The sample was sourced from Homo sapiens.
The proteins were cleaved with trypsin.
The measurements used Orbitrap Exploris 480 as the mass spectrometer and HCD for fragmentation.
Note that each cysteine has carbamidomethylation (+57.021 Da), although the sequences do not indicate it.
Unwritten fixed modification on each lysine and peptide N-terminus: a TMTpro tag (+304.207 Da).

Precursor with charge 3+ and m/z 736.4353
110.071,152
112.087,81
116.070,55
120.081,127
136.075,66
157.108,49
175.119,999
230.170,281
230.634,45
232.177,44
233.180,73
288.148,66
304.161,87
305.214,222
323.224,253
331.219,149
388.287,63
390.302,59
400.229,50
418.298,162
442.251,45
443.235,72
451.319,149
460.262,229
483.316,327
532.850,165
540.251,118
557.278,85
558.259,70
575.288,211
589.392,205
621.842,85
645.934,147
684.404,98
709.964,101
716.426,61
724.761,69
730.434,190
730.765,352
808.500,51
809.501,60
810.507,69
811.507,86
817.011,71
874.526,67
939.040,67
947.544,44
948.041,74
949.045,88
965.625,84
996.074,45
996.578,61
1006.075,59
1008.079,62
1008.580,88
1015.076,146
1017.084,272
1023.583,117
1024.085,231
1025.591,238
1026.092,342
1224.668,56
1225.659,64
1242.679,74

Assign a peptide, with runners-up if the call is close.
LKDVLLQVDDERR
Posterior probability: 99%

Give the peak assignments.
Imm-R-NH3 (112.09); y1-H2O (157.11); y1 (175.12); y3^2 (230.63); y4^2 (288.15); intact tag (305.21); y2 (331.22); a1 (390.30); b1 (418.30); y3-H2O (442.25); y3-NH3 (443.24); y3 (460.26); b3^2 (483.32); b4^2 (532.85); y4-H2O (557.28); y4-NH3 (558.26); y4 (575.29); b5^2 (589.39); y10^2 (621.84); b6^2 (645.93); b7^2 (709.96); precursor-H2O^3 (730.43); precursor-NH3^3 (730.77); b9-NH3^2 (808.50); b9^2 (817.01); b10^2 (874.53); b11^2 (939.04); b3 (965.63); b12-NH3^2 (1008.58); y10-H2O (1224.67); y10-NH3 (1225.66); y10 (1242.68)

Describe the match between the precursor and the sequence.
Expected m/z 736.4383; deviation -4.1 ppm.

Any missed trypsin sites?
2 (after K2 and R12).